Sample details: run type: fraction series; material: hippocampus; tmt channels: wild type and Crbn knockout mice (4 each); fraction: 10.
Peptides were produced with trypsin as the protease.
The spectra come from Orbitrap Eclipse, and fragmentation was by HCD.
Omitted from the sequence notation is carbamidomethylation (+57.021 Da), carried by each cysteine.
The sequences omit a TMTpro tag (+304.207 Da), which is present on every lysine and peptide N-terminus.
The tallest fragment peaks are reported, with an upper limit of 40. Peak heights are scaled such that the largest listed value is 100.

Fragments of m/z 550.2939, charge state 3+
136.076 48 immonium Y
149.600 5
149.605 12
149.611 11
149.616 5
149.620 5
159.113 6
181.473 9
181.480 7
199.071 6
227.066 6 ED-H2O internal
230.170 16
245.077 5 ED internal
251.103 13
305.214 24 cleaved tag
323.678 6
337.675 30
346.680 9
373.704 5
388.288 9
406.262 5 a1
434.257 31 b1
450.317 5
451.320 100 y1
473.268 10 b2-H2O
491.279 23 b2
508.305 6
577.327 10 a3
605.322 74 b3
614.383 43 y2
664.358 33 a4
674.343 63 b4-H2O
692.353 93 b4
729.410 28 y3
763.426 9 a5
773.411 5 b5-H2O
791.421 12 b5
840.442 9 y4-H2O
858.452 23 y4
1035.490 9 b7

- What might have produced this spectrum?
  #1 EGNSVEDYK (prob. 0.99)

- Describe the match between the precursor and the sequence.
  The calculated m/z comes out at 550.2940, for an error of -0.1 ppm.

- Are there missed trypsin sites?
  No, none.

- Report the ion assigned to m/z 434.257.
  m/z: 434.257 | Ion: b1 | Description: the first residue (E), charge 1+